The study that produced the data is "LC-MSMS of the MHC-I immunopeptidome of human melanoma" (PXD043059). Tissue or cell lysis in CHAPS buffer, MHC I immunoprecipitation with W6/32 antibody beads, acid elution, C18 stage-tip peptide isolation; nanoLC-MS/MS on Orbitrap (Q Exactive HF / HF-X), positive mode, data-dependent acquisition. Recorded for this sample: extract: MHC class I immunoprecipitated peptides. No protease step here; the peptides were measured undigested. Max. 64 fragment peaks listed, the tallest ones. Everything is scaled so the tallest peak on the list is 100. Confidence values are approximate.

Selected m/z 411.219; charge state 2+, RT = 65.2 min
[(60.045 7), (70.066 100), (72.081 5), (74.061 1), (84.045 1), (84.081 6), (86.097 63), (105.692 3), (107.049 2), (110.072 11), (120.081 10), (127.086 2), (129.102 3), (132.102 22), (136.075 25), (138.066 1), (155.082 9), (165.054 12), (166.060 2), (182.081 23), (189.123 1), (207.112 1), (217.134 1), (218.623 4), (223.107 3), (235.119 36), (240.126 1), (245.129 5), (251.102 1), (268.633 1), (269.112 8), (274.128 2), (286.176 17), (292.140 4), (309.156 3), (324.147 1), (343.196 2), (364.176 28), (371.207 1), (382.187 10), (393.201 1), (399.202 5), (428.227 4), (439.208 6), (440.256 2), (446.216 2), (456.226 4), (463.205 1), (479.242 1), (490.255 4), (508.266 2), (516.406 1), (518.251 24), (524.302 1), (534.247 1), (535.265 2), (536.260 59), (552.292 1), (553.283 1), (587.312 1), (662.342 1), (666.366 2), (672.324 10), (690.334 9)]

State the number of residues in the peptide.
It has 8 residues.

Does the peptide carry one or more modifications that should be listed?
None.

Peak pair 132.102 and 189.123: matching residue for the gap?
Difference 57.021, in line with glycine (G) (residue mass 57.021).

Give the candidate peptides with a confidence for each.
HPFPGPGL [99%]

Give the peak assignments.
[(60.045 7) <n/a>, (70.066 100) <Imm-P>, (72.081 5) <n/a>, (74.061 1) <n/a>, (84.045 1) <n/a>, (84.081 6) <n/a>, (86.097 63) <Imm-L/I>, (105.692 3) <n/a>, (107.049 2) <n/a>, (110.072 11) <Imm-H>, (120.081 10) <Imm-F>, (127.086 2) <int(PG-CO)>, (129.102 3) <n/a>, (132.102 22) <y1>, (136.075 25) <n/a>, (138.066 1) <n/a>, (155.082 9) <int(PG)>, (165.054 12) <n/a>, (166.060 2) <n/a>, (182.081 23) <n/a>, (189.123 1) <y2>, (207.112 1) <n/a>, (217.134 1) <int(PF-CO)>, (218.623 4) <n/a>, (223.107 3) <n/a>, (235.119 36) <b2>, (240.126 1) <b4^2>, (245.129 5) <int(PF)>, (251.102 1) <n/a>, (268.633 1) <b5^2>, (269.112 8) <n/a>, (274.128 2) <n/a>, (286.176 17) <y3>, (292.140 4) <n/a>, (309.156 3) <int(PGPG)>, (324.147 1) <n/a>, (343.196 2) <y4>, (364.176 28) <b3-H2O>, (371.207 1) <n/a>, (382.187 10) <b3>, (393.201 1) <n/a>, (399.202 5) <int(PFPG)>, (428.227 4) <n/a>, (439.208 6) <n/a>, (440.256 2) <n/a>, (446.216 2) <n/a>, (456.226 4) <n/a>, (463.205 1) <n/a>, (479.242 1) <b4>, (490.255 4) <n/a>, (508.266 2) <a5>, (516.406 1) <n/a>, (518.251 24) <b5-H2O>, (524.302 1) <n/a>, (534.247 1) <n/a>, (535.265 2) <n/a>, (536.260 59) <b5>, (552.292 1) <n/a>, (553.283 1) <n/a>, (587.312 1) <y6>, (662.342 1) <a7>, (666.366 2) <n/a>, (672.324 10) <b7-H2O>, (690.334 9) <b7>]